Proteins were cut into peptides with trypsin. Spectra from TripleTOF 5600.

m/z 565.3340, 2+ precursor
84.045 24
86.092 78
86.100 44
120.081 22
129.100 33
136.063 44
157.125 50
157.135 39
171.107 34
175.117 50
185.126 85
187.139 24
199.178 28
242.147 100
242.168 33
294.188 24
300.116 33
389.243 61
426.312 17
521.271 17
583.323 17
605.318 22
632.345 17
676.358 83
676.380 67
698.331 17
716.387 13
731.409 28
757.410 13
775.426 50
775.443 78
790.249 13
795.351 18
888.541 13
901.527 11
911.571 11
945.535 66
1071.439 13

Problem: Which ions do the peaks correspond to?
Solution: [(157.135, "a2"), (175.117, "y1"), (185.126, "b2"), (242.147, "b3"), (389.243, "y3"), (605.318, "y5"), (676.358, "y6"), (757.410, "y7-H2O"), (775.426, "y7"), (945.535, "y9")]

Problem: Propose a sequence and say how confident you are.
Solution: ALGLVATDTLR
Estimated confidence: 99%
Next best: none in contention

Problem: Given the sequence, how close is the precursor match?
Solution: Taking 565.3324 as the calculated m/z, the error equals +2.8 ppm.